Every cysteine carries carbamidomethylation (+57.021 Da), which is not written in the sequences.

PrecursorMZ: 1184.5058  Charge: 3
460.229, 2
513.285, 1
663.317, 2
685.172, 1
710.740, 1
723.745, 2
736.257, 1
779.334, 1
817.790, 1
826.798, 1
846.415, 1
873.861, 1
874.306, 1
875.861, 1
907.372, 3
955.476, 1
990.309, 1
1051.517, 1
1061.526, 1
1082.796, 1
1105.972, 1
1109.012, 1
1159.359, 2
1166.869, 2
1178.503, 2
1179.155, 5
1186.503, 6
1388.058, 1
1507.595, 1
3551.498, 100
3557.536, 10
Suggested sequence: AHCLSEVEHDTM[Oxidation]PADLPAIAADFVEDQEVCK + a calcium ion in place of two protons (+37.947 Da) (site open)
Probability correct: 0.25
Could also be: AHCLSEVEHDTMP[Oxidation]ADLPAIAADFVEDQEVCK + a calcium ion in place of two protons (+37.947 Da) (site open) 0.10; something else 0.65
The site of the modification is ambiguous.
Labelled peaks (first sequence): 907.372 (y7); 1178.503 (b10); 663.317 (y5); 874.306 (b15(2+)); 846.415 (y15(2+))

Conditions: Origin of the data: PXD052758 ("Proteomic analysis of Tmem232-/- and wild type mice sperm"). The sample originates from Mus musculus. Digest: trypsin. Data were collected on timsTOF Pro. Note that fragments of known charge are reported as if singly charged.